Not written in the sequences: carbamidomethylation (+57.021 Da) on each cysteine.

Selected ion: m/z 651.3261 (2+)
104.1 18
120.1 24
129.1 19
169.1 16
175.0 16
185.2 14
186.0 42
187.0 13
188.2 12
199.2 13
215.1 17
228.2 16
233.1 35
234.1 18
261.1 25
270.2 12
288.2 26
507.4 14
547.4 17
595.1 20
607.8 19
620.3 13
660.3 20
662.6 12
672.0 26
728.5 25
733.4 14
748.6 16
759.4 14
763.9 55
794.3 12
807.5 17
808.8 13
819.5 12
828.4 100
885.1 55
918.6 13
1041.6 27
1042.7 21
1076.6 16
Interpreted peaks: 547.4 = y_5, 660.3 = y_6 +L, 807.5 = y_7 +F, 1041.6 = y_9 +SF, 261.1 = b_2 +ME, 129.1 = y_1-H2O, 794.3 = b_7-H2O, 233.1 = a_2, 120.1 = Imm-F, 1042.7 = y_9 iso1
Best candidate: MESFFLGETLK
Chance of being right: 98%
Elemental formula: C60H92N12O18S
Calculated mass: 1300.6373 Da
Error: +0.2 ppm
Matched intensity: 24%
Bond coverage: 4 of 10
Measured neutral mass: 1300.638 Da

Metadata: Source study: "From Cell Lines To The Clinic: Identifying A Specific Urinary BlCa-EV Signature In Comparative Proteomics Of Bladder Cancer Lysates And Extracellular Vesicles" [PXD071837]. Taxonomy: Homo sapiens. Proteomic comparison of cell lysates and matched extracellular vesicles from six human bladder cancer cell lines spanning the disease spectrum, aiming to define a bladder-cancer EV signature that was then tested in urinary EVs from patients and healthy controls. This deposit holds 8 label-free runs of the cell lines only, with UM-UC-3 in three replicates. Digestion of the proteins employed trypsin. For these measurements the instrument was Orbitrap Eclipse and fragmentation was done by HCD. Fragment tolerance: 0.5 m/z.